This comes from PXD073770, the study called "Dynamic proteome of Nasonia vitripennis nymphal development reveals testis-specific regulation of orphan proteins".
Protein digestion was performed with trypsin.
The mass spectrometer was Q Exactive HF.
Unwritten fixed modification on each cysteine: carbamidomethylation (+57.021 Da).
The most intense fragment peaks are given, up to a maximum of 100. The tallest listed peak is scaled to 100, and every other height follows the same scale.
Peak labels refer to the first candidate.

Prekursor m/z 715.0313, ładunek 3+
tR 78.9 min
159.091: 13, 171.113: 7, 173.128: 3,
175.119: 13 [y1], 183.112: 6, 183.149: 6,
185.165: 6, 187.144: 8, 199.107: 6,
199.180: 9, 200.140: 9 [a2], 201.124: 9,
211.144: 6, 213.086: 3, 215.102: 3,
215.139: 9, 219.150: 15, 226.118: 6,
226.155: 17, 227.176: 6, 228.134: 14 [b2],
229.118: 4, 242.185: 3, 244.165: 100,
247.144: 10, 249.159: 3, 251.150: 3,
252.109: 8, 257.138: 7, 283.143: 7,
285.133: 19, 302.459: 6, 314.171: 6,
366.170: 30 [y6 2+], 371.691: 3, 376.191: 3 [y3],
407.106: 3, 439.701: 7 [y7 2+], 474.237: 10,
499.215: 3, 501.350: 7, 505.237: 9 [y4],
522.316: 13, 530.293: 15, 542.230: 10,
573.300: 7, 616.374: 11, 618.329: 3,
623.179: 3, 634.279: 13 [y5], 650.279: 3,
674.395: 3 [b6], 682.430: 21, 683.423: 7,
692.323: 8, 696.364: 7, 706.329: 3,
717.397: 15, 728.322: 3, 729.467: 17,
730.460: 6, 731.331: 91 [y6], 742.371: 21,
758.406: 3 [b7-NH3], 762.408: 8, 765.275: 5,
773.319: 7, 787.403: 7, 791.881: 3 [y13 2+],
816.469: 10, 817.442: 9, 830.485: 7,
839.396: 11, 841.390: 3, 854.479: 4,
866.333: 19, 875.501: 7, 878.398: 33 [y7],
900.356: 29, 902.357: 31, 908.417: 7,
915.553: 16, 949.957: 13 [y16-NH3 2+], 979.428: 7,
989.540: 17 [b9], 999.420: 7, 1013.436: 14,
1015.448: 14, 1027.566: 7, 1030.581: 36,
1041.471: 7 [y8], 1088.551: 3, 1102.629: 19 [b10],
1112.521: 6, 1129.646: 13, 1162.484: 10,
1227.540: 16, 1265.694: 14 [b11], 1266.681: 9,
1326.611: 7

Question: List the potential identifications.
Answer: LNPVHLTVDLYFPEENSR
Probability correct: 0.99
Not ruled out: n/a
Looks chimeric with: KIGDDYFCYITDCMDPK/3 at m/z 714.30, with b2 242.185, y2 244.165, b6 692.323, b7 839.396, y7 866.333, b8 999.420, b9 1162.484